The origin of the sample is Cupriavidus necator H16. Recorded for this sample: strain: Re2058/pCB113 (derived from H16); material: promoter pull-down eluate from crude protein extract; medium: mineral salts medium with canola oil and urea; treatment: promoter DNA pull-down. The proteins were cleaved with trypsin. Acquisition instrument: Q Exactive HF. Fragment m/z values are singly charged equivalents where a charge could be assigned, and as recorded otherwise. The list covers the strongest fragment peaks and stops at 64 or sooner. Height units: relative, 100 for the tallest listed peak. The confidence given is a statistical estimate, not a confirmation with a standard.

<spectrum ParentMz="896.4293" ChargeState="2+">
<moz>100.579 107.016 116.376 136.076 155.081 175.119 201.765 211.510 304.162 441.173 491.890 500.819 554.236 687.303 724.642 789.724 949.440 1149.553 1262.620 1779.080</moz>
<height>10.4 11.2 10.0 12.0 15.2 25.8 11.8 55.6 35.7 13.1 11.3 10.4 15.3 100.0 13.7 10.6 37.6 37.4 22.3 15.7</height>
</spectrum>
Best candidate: AGASGDALSIYVPGNDER, probability 0.90
Mods: none | Chemical formula: C75H118N22O29 | Precursor error: +0.3 ppm | Protein match: DEAD-box ATP-dependent RNA helicase RhpA (rhlE2, Q0K875)
Peak labels:
mz,ion
175.119,y1
304.162,y2
687.303,y6
949.440,y8
1149.553,y10
1262.620,y11
441.173,b6-H2O
155.081,PG internal
136.076,Imm-Y